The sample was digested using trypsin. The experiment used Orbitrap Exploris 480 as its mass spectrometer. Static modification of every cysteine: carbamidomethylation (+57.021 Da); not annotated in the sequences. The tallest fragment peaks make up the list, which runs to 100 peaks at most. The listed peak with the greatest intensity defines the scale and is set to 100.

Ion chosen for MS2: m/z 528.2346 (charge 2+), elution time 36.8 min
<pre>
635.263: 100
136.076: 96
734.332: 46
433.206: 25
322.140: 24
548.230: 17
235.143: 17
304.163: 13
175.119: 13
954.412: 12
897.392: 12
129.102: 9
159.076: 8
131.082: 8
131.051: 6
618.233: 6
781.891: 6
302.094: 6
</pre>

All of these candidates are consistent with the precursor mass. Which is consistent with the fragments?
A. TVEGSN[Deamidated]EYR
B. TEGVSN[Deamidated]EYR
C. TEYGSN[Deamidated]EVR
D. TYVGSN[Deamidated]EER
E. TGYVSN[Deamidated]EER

Result: E, TGYVSN[Deamidated]EER.

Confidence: confident
Peak annotations:
m/z 175.12: y1
m/z 304.16: y2
m/z 433.21: y3
m/z 548.23: y4
m/z 635.26: y5
m/z 734.33: y6
m/z 897.39: y7
m/z 954.41: y8
m/z 159.08: b2
m/z 322.14: b3
m/z 618.23: y5-17
m/z 131.08: a2
m/z 136.08: immonium Y